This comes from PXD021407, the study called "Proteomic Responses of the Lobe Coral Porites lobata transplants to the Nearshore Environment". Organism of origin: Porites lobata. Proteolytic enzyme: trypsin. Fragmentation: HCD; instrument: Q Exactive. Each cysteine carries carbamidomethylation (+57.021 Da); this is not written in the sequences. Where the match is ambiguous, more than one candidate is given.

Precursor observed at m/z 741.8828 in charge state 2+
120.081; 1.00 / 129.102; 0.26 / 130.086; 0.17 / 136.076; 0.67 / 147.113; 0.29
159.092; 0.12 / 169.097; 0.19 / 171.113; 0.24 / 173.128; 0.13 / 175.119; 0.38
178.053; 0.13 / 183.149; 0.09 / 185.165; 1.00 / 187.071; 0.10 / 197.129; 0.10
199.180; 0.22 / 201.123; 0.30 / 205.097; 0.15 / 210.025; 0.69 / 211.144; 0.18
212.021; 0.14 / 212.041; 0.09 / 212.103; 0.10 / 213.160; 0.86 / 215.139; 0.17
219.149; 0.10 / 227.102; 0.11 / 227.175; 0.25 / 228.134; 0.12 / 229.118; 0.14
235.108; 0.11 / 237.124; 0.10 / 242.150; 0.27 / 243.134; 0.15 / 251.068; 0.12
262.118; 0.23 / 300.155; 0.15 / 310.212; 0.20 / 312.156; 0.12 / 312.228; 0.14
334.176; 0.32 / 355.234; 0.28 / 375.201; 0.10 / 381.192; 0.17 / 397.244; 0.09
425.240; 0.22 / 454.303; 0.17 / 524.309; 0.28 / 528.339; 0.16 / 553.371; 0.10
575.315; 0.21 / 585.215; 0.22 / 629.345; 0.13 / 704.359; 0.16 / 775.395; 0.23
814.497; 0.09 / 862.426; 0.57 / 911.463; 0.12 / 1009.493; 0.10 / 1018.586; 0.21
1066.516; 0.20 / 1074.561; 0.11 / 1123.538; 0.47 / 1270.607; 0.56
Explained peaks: 175.119 = y1 +R | 375.201 = y3 +AE | 575.315 = y5 +SL | 704.359 = y6 +E | 775.395 = y7 +A | 862.426 = y8 +S | 1009.493 = y9 +F | 1066.516 = y10 +G | 1123.538 = y11 +G | 1270.607 = y12 +F | 213.160 = b2 +IV | 185.165 = a2 | 262.118 = int FGG | 120.081 = imm(F)
Ranking:
* IVFGGFSAESLAER, 99%
Theoretical neutral mass: 1481.7514 Da
Matched intensity: 39%
Cleavages seen: 10 of 13
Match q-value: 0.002
Protein match: Acetyl-coenzyme A synthetase (PLOB_00004137, A0ABN8QA23)
Precursor neutral mass: 1481.751 Da